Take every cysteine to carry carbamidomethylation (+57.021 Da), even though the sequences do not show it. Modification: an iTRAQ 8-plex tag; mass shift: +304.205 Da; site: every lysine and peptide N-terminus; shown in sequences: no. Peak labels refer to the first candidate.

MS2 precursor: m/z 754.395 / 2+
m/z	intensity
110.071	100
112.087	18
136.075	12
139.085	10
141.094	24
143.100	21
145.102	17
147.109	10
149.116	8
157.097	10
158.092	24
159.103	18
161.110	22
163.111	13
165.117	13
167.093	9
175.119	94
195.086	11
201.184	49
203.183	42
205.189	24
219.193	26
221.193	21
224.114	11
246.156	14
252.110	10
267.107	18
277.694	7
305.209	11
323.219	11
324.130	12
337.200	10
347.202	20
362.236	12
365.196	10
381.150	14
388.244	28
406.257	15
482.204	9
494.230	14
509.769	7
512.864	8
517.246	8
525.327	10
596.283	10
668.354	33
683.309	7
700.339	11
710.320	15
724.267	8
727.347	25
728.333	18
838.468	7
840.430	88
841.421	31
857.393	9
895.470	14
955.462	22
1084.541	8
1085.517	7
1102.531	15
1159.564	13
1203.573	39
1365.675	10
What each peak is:
y1+ 175.119
y2+ 246.156
y3+ 347.202
y7+ 727.347
y8+ 840.430
y9+ 955.462
y10+ 1102.531
b1+ 406.257
b3+ 668.354
b5+ 838.468
b6+ 895.470
y1-NH3+ 158.092
y5-NH3+ 596.283
y7-NH3+ 710.320
y10-NH3+ 1085.517
a2+ 525.327
GH-CO internal 167.093
GH internal 195.086
GGH internal 252.110
HE internal 267.107
GHE internal 324.130
GGHE internal 381.150
immonium H 110.071
immonium R-NH3 112.087
Interpretation: TFDLGGHETAR
Match probability: 0.99
Modifications: only the fixed ones | Elemental formula: C58[13C]7H102N19[15N]O21 | Calculated mass: 1506.7734 Da | Intensity explained: 49% | Bonds covered: 9 of 10 | Observed mass: 1506.775 Da | Residues whose order the peaks leave open: H7-E8

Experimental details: The material is from Phaeodactylum tricornutum. Experimental condition: material: cells. Enzyme: trypsin. Instrument = LTQ Orbitrap Velos.